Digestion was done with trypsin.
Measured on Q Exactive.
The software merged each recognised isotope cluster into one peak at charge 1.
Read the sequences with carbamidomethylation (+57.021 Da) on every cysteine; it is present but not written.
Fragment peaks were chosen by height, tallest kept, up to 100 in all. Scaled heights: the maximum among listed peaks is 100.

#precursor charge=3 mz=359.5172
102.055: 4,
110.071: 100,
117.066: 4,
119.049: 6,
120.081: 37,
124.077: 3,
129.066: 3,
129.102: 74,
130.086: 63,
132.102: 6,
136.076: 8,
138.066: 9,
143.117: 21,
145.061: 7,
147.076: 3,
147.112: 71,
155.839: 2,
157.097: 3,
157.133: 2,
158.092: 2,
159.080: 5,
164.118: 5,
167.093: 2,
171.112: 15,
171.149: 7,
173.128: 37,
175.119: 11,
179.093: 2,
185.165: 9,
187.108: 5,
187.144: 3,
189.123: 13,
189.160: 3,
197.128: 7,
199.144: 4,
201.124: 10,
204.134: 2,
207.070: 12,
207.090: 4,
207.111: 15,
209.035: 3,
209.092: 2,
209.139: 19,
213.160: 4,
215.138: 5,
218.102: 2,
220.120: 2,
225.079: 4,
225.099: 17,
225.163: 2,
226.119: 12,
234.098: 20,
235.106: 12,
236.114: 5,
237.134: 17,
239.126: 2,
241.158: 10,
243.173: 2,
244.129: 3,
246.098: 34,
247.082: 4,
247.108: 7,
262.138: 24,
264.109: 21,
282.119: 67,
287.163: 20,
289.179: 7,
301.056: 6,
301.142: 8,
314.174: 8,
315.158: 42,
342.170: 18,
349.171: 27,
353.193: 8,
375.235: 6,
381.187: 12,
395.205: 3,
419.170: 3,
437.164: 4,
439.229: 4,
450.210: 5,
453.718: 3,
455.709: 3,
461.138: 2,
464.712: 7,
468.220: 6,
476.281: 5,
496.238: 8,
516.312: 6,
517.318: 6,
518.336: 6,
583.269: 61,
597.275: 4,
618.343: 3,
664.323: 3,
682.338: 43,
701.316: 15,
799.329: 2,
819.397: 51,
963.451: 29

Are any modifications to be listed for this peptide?
No, none to report.

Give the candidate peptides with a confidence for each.
1. IGSHVSFSDK (almost certain)

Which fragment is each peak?
immonium H: 110.071
internal GS-CO: 117.066
immonium F: 120.081
y_1-H2O: 129.102
y_1-NH3: 130.086
a_2: 143.117
internal GS: 145.061
y_1: 147.112
b_2: 171.112
internal VS: 187.108
internal SF-CO: 207.111
internal HV-CO: 209.139
internal SH: 225.099
internal SF: 235.106
internal HV: 237.134
y_2-H2O: 244.129
y_2: 262.138
internal GSH-H2O: 264.109
internal GSH: 282.119
y_3: 349.171
internal GSHV: 381.187
b_4: 395.205
internal SFSD: 437.164
y_8++: 453.718
y_4: 496.238
y_5: 583.269
y_6-H2O: 664.323
y_6: 682.338
y_7: 819.397
y_9: 963.451

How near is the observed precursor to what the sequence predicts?
m/z calculated: 359.5172. Resulting error: 0.0 ppm.